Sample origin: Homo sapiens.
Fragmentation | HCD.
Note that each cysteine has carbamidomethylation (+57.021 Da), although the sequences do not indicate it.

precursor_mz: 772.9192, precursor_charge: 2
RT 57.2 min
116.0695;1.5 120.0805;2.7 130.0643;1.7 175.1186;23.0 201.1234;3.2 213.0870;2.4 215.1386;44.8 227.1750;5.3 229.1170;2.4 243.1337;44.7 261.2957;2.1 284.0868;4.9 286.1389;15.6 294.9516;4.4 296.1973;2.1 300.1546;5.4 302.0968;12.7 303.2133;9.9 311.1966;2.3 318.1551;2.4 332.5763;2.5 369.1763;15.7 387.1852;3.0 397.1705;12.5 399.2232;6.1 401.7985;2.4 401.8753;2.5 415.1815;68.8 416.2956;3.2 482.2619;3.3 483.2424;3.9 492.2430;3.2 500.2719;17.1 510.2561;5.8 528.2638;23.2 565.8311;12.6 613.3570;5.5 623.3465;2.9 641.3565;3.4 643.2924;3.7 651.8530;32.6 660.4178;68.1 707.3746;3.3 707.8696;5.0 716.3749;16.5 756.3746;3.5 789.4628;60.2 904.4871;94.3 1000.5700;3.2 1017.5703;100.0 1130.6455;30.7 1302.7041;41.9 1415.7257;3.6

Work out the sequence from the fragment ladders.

The 2+ precursor ion, m/z 772.9192, has neutral mass 1543.824 Da.

Starting from water plus a proton (19.018), the y series reads from the C-terminus:
y1 175.1186: +156.1008 = R
y2 303.2133: +128.0947 = K
y3 416.2956: +113.0823 = L/I
y5 660.4178: +244.1222 = a mass that would fit F + P, or L/I + M
y6 789.4628: +129.0450 = E
y7 904.4871: +115.0243 = D
y8 1017.5703: +113.0832 = L/I
y9 1130.6455: +113.0752 = L/I
y11 1302.7041: +172.0586 = a mass that would fit D + G
Subtracting the last y ion from MH+: 242.13 = a mass that would fit E + L/I, or K + N

b series (read from the N-terminus; start 1.007, a proton):
b2 243.1337: +242.1264 = a mass that would fit E + L/I, or K + N
b3 300.1546: +57.0209 = G
b4 415.1815: +115.0269 = D
b5 528.2638: +113.0823 = L/I
b7 756.3746: +228.1108 = a mass that would fit D + L/I, or E + V, or M + P

These singly charged ions give only part of the sequence: <242.1264>GDLLDE<244.1222>LKR. L stands for leucine or isoleucine, which have the same mass.

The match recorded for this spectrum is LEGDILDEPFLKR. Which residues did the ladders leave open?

- LE: calculated 242.127, observed 242.1264
- PF: calculated 244.121, observed 244.1222
Its calculated mass is 1543.825 Da, and the precursor gives 1543.824.

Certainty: 99%
Fragment assignments:
y8	1017.5703
y7	904.4871
b4	415.1815
y5	660.4178
y6	789.4628
a2	215.1386
b2	243.1337
y11	1302.7041
y11++	651.8530
y9	1130.6455
b5	528.2638
y1	175.1186
a5	500.2719
y12++	716.3749
internal-GDI	286.1389
internal-EGD	302.0968
y9++	565.8311
b4-H2O	397.1705
y2	303.2133
internal-GDIL	399.2232
b5-H2O	510.2561
b3	300.1546
internal-IL	227.1750
y12-NH3++	707.8696
internal-EGD-H2O	284.0868
b7	756.3746
y12-H2O++	707.3746
y3	416.2956
internal-DI-CO	201.1234
a4	387.1852
y10++	623.3465
immonium F	120.0805
internal-DI	229.1170